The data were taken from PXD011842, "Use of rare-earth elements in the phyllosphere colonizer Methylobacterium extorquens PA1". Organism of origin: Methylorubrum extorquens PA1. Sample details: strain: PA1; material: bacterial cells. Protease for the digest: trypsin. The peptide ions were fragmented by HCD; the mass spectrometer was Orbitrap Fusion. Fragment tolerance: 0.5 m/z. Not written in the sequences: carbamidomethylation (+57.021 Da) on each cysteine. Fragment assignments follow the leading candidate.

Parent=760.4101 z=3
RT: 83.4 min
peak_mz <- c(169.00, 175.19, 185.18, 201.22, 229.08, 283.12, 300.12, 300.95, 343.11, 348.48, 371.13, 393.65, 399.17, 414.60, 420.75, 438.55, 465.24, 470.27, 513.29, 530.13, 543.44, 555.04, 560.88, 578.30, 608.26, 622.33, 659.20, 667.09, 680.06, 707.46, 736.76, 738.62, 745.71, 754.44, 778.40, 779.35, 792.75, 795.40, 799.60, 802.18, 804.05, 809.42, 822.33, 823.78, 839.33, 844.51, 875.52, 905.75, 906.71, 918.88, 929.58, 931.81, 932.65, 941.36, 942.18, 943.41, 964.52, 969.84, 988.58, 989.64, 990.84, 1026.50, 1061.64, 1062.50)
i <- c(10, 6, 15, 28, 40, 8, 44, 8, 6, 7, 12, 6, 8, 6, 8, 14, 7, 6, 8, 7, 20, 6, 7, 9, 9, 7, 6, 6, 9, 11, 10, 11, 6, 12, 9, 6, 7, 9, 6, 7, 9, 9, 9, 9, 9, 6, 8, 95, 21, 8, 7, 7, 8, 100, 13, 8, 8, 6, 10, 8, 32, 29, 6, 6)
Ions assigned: [(175.19, "y1+"), (608.26, "y6+"), (707.46, "y7+"), (778.40, "y8+"), (875.52, "y9+"), (988.58, "y10+"), (736.76, "y14++"), (905.75, "y17++"), (941.36, "y18++"), (990.84, "y19++"), (1026.50, "y20++"), (229.08, "b2+"), (300.12, "b3+"), (399.17, "b4+"), (470.27, "b5+"), (964.52, "b9+"), (1061.64, "b10+"), (543.44, "y11-H2O++"), (754.44, "parent-H2O+++"), (989.64, "y10+ iso1")]
Best hit: DLAVAPQIRPDDIPAVASAGFR [high, 99%]
Modified residues: none | Molecular formula: C101H163N29O31 | Mass error: +0.7 ppm | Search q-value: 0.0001 | Observed mass: 2278.208 Da | Residues the ladder does not order: D1-L2, P6-I8, A17-F21